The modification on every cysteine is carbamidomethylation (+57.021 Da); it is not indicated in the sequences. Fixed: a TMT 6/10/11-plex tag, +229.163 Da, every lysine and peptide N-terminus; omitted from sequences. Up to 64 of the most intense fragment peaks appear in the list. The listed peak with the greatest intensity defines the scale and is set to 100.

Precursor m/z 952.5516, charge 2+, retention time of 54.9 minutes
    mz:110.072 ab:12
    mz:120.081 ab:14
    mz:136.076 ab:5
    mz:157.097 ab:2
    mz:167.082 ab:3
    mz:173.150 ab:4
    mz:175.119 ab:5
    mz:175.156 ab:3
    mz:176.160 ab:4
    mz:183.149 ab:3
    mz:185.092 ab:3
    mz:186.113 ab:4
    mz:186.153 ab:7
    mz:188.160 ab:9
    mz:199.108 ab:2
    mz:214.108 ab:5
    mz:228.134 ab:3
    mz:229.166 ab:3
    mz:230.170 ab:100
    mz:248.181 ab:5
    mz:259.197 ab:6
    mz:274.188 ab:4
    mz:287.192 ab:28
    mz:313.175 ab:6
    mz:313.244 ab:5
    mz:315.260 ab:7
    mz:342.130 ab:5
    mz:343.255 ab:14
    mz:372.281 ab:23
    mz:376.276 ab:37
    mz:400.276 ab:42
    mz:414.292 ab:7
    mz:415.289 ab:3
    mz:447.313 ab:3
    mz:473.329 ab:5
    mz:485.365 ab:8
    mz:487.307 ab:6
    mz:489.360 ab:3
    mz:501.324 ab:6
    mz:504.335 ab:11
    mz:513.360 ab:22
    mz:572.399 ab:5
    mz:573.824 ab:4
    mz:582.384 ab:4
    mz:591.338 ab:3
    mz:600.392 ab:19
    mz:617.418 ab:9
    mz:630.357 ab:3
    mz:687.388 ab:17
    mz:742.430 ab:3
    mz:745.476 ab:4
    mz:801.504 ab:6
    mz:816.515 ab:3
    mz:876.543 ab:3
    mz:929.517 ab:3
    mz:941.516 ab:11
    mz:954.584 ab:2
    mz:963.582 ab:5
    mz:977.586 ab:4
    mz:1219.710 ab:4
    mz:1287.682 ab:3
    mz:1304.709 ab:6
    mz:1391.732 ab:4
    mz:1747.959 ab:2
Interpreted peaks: 230.170 -> tag ion; 400.276 -> b2+; 376.276 -> y1+; 287.192 -> b1+; 372.281 -> a2+; 513.360 -> b3+; 600.392 -> b4+; 120.081 -> immonium F; 941.516 -> b7+; 504.335 -> y2+; 617.418 -> y3+; 485.365 -> a3+; 487.307 -> y2-NH3+; 259.197 -> a1+; 1304.709 -> y9+; 963.582 -> y6+; 342.130 -> int. PED; 572.399 -> a4+; 1391.732 -> y10+; 745.476 -> y4+; 582.384 -> b4-H2O+; 1287.682 -> b10+; 185.092 -> int. SP; 167.082 -> int. SP-H2O; 816.515 -> y5+; 157.097 -> int. SP-CO
Candidates, best first:
#1 GLISPEDFAQLQK | secure, 99%
Calculated monoisotopic mass: 1903.0821 Da
Mass error: +3.5 ppm
Matched intensity: 67%
Bonds covered: 10 of 12
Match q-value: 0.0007
Organism: Mus musculus
Precursor neutral mass: 1903.089 Da

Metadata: The sample comes from Mus musculus. Protein cleavage by trypsin. Instrument: Q Exactive (fragmentation by HCD).